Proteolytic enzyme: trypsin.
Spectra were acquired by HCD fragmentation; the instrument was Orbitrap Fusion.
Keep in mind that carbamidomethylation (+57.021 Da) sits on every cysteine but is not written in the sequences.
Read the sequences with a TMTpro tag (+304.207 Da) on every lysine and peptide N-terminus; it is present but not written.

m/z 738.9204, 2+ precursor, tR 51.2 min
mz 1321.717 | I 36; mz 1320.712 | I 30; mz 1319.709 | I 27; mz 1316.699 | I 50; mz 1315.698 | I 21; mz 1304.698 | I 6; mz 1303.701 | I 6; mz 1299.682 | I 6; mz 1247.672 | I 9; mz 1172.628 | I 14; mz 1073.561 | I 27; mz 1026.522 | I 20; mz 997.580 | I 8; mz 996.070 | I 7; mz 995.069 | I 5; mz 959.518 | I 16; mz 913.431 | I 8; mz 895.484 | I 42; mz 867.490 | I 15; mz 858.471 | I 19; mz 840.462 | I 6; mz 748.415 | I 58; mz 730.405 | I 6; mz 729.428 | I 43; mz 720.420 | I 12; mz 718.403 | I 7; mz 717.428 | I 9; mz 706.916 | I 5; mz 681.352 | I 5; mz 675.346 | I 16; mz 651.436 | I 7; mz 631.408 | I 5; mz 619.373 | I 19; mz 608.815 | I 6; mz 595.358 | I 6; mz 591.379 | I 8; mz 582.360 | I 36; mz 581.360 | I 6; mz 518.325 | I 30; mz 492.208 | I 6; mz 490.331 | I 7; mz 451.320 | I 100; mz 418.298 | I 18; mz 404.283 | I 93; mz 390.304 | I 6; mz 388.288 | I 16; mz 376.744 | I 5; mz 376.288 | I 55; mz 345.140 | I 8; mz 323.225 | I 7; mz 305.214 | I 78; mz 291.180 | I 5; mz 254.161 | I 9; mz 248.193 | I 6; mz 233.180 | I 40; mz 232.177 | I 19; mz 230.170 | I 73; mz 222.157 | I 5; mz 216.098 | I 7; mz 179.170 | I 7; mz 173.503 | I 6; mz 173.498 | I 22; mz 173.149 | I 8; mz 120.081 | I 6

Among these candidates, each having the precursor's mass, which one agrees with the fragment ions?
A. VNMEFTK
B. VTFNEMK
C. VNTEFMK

C
Matched b and y ions stand at 6 for A, 6 for B and 12 for C.

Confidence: 99%
Ions assigned:
ion	m/z
y1	451.320
y2	582.360
y3	729.428
y4	858.471
y5	959.518
y6	1073.561
b1	404.283
b2	518.325
b3	619.373
b4	748.415
b5	895.484
b6	1026.522
y4-18	840.462
a1	376.288
a2	490.331
a3	591.379
a4	720.420
a5	867.490
prec-17^2+	730.405
NT internal	216.098
NTE internal	345.140
NTEF internal	492.208
Imm-F	120.081
tag ion	305.214